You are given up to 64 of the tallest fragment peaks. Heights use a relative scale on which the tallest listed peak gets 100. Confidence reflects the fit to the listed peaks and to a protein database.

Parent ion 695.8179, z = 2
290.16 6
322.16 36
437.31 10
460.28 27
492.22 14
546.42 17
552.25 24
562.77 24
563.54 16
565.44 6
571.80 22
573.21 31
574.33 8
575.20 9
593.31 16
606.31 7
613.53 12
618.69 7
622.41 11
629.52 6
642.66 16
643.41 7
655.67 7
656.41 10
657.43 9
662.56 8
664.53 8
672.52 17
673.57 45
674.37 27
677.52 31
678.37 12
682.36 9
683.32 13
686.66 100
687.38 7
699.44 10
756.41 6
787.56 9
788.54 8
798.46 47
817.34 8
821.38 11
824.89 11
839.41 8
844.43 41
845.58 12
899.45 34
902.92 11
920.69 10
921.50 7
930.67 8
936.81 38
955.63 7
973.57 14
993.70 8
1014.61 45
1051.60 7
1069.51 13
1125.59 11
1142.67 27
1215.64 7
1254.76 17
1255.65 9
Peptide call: FTQDTVFDDFR (almost certain)
PTMs: none
Chemical formula: C63H87N15O21
Calculated monoisotopic mass: 1389.6201 Da
Cleavages seen: 9 of 10
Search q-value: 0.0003
Taxon: Bacillus subtilis
Observed mass: 1389.621 Da
Order not shown by the fragments: F10-R11
Fragment annotation: [(686.66, "prec-H2O++"), (798.46, "y6"), (1014.61, "y8"), (322.16, "y2"), (899.45, "y7"), (1142.67, "y9"), (552.25, "y4"), (571.80, "y9++"), (593.31, "b5"), (492.22, "b4"), (1069.51, "b9"), (821.38, "b7-H2O"), (622.41, "y10++"), (437.31, "y3"), (699.44, "y5"), (575.20, "b5-H2O"), (682.36, "y5-NH3"), (839.41, "b7"), (1051.60, "b9-H2O")]

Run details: Biological source: Bacillus subtilis subsp. subtilis str. 168. Experimental condition: strain: 168 trp+; material: cells; extract: trypsin digest; method: LTQ Orbitrap Elite, CID. Proteins were proteolysed with trypsin. The technique used to fragment the peptides was CID. Fragment masses are of low resolution, good to about 0.5 m/z.